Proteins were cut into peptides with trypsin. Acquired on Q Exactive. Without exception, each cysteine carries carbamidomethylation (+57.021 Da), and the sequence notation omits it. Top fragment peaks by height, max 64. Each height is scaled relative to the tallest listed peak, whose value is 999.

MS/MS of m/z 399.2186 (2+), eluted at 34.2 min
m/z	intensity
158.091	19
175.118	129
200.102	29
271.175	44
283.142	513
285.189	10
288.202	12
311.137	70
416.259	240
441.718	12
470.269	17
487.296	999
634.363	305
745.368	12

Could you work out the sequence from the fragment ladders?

Precursor record: m/z 399.2186 | charge 2+ | neutral mass 796.423 Da.

In the y series, reading runs from the C-terminus and begins at water plus a proton (19.018):
y1 175.118: +156.100 = R
y2 288.202: +113.084 = L/I
y? 416.259: +128.057 = a mass that would fit Q, or A + G
y? 487.296: +71.037 = A
y? 634.363: +147.067 = F
Difference between MH+ and the last y ion: 163.07 = Y

That gives YFA{128.057}LR; these steps do not settle the rest. Mass does not tell L from I, so L stands for either.

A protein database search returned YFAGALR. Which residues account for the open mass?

GA accounts for the 128.057 gap (calc. 128.059).
The peptide's calculated mass is 796.423 Da.

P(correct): 0.98
Interpreted peaks:
175.118	y1
288.202	y2
416.259	y4
487.296	y5
634.363	y6
311.137	b2
158.091	y1-NH3
271.175	y2-NH3
470.269	y5-NH3
283.142	a2
200.102	internal AGA